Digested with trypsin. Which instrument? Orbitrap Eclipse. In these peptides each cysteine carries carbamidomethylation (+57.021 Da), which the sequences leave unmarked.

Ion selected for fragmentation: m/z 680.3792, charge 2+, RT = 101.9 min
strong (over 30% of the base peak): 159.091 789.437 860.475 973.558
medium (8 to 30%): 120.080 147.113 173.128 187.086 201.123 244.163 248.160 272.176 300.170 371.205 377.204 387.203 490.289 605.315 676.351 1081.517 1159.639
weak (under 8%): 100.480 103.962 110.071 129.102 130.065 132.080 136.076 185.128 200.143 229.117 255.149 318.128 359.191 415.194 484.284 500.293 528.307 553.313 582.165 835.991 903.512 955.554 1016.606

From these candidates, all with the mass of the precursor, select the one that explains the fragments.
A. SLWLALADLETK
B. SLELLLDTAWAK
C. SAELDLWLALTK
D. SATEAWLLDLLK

The answer is A. Matched b and y fragment ions: 13 for A, 3 for B, 2 for C and 1 for D.

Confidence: 99%
Fragment ions:
y_1-18	129.102
y_1	147.113
imm. W	159.091
a_2	173.128
internal LA	185.128
b_2	201.123
internal DL	229.117
y_2	248.160
internal LW-28	272.176
internal LW	300.170
y_3-18	359.191
y_3	377.204
b_3	387.203
y_4	490.289
b_4	500.293
b_5-18	553.313
y_5	605.315
y_6	676.351
y_7	789.437
y_8	860.475
y_9-18	955.554
y_9	973.558
y_10	1159.639